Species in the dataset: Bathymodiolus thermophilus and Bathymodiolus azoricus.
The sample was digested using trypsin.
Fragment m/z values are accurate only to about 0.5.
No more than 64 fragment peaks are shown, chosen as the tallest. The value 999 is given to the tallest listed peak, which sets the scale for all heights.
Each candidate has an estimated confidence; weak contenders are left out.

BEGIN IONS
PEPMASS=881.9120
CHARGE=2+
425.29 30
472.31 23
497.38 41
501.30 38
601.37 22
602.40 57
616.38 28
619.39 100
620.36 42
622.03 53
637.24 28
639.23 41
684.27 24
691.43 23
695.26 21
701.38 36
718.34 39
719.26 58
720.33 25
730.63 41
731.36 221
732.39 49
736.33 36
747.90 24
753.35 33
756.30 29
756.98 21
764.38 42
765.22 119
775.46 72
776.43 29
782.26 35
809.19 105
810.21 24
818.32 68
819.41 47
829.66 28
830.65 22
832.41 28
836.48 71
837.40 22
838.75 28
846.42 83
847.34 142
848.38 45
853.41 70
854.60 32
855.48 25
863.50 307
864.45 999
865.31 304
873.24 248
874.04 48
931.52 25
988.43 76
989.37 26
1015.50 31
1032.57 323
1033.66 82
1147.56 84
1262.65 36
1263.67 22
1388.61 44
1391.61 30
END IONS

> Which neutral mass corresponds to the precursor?
It is 1761.809 Da, since (m/z − 1.00728) × 2 gives that value.

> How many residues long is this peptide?
The peptide is 15 residues long.

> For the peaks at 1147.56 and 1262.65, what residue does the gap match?
The peaks are 115.09 apart, matching aspartate (D) with residue mass 115.03.

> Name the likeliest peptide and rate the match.
SFHEDDTRPFGVNNK, 0.99

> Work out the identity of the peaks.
{"501.30": "b(4)+", "616.38": "b(5)+", "731.36": "b(6)+", "732.39": "b(6)+ 13C", "765.22": "y(13)++", "775.46": "y(7)+", "776.43": "y(7)+ 13C", "809.19": "b(14)++", "832.41": "b(7)+", "873.24": "prec-H2O++", "931.52": "y(8)+", "988.43": "b(8)+", "989.37": "b(8)+ 13C", "1015.50": "y(9)-NH3+", "1032.57": "y(9)+", "1033.66": "y(9)+ 13C", "1147.56": "y(10)+", "1262.65": "y(11)+", "1263.67": "y(11)+ 13C", "1388.61": "b(12)+", "1391.61": "y(12)+"}

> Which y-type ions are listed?
y7, y8, y9, y10, y11, y12 and y13.

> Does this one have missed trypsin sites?
Zero missed sites.

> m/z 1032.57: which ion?
m/z 1032.57 is labelled y(9)+, which refers to the last 9 residues (TRPFGVNNK), charge 1+.